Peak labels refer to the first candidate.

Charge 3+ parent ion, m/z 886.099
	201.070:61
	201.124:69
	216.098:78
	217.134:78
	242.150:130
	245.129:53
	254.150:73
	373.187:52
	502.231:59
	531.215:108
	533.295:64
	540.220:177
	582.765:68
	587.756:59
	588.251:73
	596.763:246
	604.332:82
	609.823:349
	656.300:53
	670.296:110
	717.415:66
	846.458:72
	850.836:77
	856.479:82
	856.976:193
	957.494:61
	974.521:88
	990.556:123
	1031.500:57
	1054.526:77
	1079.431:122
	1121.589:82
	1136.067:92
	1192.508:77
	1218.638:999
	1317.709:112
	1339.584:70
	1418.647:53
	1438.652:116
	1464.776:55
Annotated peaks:
m/z 533.295: y5
m/z 604.332: y6 +A
m/z 717.415: y7 +L
m/z 846.458: y8 +E
m/z 974.521: y9 +Q
m/z 1121.589: y10 +F
m/z 1218.638: y11 +P
m/z 609.823: y11 2+
m/z 1317.709: y12 +V
m/z 1464.776: y13 +F
m/z 216.098: b2 +SQ
m/z 1079.431: b9
m/z 540.220: b9 2+
m/z 1192.508: b10 +L
m/z 596.763: b10 2+
m/z 1339.584: b11 +F
m/z 670.296: b11 2+
m/z 1438.652: b12 +V
m/z 957.494: y9-NH3
m/z 531.215: b9-H2O 2+
m/z 587.756: b10-H2O 2+
m/z 588.251: b10-NH3 2+
m/z 201.124: SI internal
m/z 217.134: PF-CO internal
m/z 242.150: QL internal
m/z 245.129: PF internal
m/z 373.187: PFQ internal
m/z 502.231: PFQE internal
Best hit: SQM(+15.99)EKEDSQLFVPFQELAGESIK, 99%
Modified residues: oxidation on M3
Elemental formula: C116H182N28O41S
Taxon: Drosophila melanogaster
Neutral mass: 2655.275 Da

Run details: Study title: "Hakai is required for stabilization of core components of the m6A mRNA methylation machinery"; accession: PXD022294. Origin (species): Drosophila melanogaster. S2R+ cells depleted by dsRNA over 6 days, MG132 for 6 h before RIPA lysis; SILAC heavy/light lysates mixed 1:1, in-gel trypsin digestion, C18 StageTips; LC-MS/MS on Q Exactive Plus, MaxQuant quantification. The sample: strain: S2R+; material: cells; genotype: control knockdown (lacZ dsRNA). Proteins were digested with trypsin. MS2 spectra: HCD, acquired on Q Exactive Plus.